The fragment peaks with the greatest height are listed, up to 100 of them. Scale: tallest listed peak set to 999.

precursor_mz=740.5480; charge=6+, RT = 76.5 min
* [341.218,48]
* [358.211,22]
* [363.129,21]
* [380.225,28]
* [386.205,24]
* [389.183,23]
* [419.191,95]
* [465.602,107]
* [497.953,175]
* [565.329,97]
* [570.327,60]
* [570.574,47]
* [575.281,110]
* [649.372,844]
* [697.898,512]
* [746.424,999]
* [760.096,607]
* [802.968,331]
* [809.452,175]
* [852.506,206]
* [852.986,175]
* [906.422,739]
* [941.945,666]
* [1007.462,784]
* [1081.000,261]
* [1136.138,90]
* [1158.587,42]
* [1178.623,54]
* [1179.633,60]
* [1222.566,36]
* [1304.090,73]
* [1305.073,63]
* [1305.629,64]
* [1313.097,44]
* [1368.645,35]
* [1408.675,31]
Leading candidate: EIDERNRPLSDEELDAMFPEGYKVLPPPAGYVPIRTPAR
P(correct): 0.90
Modified residues: none
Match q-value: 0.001
Organism: Mus musculus
Observed mass: 4437.244 Da
Order not shown by the fragments: E1-D15, P19-G21, P28-A29, Y31-R39
Identified fragments: 746.42: y14^2, 649.37: y12^2, 1007.46: b17^2, 906.42: b15^2, 941.95: b16^2, 760.10: y21^3, 697.90: y13^2, 802.97: y15^2, 1081.00: b18^2, 852.51: y16^2, 497.95: y14^3, 575.28: int(PEGYK), 465.60: y13^3, 565.33: y10^2, 1304.09: b22^2, 1222.57: b21^2, 1408.68: b24-18^2, 389.18: int(PAGY), 358.21: y9^3

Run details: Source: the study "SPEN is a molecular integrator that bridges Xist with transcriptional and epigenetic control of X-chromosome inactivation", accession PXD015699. Species sampled: Mus musculus. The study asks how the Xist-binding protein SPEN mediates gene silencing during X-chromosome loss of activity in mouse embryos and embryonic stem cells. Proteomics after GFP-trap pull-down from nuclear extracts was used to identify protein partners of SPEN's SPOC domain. The proteins had been digested by trypsin. How were the spectra acquired? On Q Exactive HF-X, using HCD.